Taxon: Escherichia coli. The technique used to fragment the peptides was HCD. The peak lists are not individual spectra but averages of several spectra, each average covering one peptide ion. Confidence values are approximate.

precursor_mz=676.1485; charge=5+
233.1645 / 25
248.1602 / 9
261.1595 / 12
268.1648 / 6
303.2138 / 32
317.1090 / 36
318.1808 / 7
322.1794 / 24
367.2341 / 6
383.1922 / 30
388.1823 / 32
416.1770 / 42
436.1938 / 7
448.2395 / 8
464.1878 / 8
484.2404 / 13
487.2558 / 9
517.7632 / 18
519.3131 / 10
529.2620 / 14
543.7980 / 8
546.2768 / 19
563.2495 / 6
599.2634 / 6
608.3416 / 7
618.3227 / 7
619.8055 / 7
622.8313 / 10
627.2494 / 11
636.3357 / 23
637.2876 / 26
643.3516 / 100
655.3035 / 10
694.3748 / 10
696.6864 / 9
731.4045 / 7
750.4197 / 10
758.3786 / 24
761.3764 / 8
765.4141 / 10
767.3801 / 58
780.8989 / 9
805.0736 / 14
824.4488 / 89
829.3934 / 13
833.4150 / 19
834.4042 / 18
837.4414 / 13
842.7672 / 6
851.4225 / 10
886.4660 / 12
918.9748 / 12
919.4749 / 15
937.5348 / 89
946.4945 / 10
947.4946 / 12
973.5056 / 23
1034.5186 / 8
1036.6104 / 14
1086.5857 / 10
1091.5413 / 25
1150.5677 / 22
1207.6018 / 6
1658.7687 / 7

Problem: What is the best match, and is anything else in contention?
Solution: NTPIGDGPVLLPDNHYLSTQSALSKDPNEKR
Posterior probability: 0.99

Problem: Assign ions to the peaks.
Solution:
* 303.2138 = y2
* 643.3516 = y5
* 322.1794 = y5++
* 758.3786 = y6
* 886.4660 = y7
* 973.5056 = y8
* 487.2558 = y8++
* 1086.5857 = y9
* 543.7980 = y9++
* 622.8313 = y11++
* 780.8989 = y14++
* 837.4414 = y15++
* 918.9748 = y16++
* 696.6864 = y18+++
* 1150.5677 = y20++
* 767.3801 = y20+++
* 805.0736 = y21+++
* 842.7672 = y22+++
* 655.3035 = b7
* 851.4225 = b9
* 637.2876 = b7-H2O
* 833.4150 = b9-H2O
* 834.4042 = b9-NH3
* 946.4945 = b10-H2O
* 268.1648 = int. PIG
* 367.2341 = int. GPVL
* 383.1922 = int. PIGD
* 388.1823 = int. TQSA
* 464.1878 = int. PDNH
* 627.2494 = int. PDNHY
* 919.4749 = y16++ isotope
* 947.4946 = b10-H2O isotope

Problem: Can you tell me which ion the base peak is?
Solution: The ion at m/z 643.3516 is y5, corresponding to the last 5 residues (PNEKR), charge 1+.

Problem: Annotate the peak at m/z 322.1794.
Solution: The peak at m/z 322.1794 comes from y5++, that is, the last 5 residues (PNEKR), charge 2+.

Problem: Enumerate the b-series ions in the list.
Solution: b7 and b9.